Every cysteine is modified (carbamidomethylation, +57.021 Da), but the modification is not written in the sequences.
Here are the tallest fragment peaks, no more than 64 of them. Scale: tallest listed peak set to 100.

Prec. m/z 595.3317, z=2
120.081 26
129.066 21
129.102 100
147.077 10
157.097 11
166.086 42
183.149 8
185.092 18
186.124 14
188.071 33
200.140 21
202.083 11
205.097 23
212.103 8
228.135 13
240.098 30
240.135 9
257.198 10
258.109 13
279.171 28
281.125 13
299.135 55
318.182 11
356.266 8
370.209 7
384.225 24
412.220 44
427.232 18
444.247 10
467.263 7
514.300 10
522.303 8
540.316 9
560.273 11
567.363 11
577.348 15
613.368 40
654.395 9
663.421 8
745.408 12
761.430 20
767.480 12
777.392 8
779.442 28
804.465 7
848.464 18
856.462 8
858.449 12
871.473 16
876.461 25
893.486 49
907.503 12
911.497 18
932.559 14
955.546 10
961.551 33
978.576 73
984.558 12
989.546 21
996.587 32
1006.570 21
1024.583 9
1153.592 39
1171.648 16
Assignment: EQKKVPSNLF
Confidence in the match: 0.99
Theoretical neutral mass: 1188.6503 Da; Mass error: -1.2 ppm; Explained intensity: 39%; Backbone bonds with an ion: 6 of 9; Protein: Aspartic protease 4 (asp-4, Q21966); Position in protein: 224-233; Species: Caenorhabditis elegans; Residues whose order the peaks leave open: E1-Q2, P6-N8
Fragment matches:
120.081 26 imm(F)
129.066 21 ?
129.102 100 ?
147.077 10 ?
157.097 11 ?
166.086 42 y1
183.149 8 ?
185.092 18 ?
186.124 14 ?
188.071 33 ?
200.140 21 ?
202.083 11 ?
205.097 23 ?
212.103 8 ?
228.135 13 ?
240.098 30 b2-H2O
240.135 9 ?
257.198 10 ?
258.109 13 b2
279.171 28 y2
281.125 13 internal PSN-H2O
299.135 55 internal PSN
318.182 11 ?
356.266 8 internal KKV
370.209 7 ?
384.225 24 ?
412.220 44 internal PSNL
427.232 18 ?
444.247 10 ?
467.263 7 ?
514.300 10 b4
522.303 8 y9-NH3²⁺
540.316 9 ?
560.273 11 y5-NH3
567.363 11 ?
577.348 15 ?
613.368 40 b5
654.395 9 ?
663.421 8 ?
745.408 12 ?
761.430 20 ?
767.480 12 ?
777.392 8 ?
779.442 28 b7-H2O
804.465 7 y7
848.464 18 ?
856.462 8 ?
858.449 12 ?
871.473 16 ?
876.461 25 ?
893.486 49 b8-H2O
907.503 12 ?
911.497 18 b8
932.559 14 y8
955.546 10 ?
961.551 33 ?
978.576 73 ?
984.558 12 ?
989.546 21 ?
996.587 32 a9
1006.570 21 b9-H2O
1024.583 9 b9
1153.592 39 ?
1171.648 16 ?

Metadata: Species: Caenorhabditis elegans. The sample: strain: syp-4::ha(ie29); gfp::cosa-1(meIs8); genotype: HA-tagged SYP-4, GFP-tagged COSA-1; material: meiotic nuclei from germline; time: young adult (48 hours after L1); medium: peptone-enriched nematode growth medium with E. coli OP50; treatment: bait: anti-HA antibody (SYP-4::HA); extract: anti-HA immunoprecipitation, in-gel digestion. The proteins had been digested by chymotrypsin.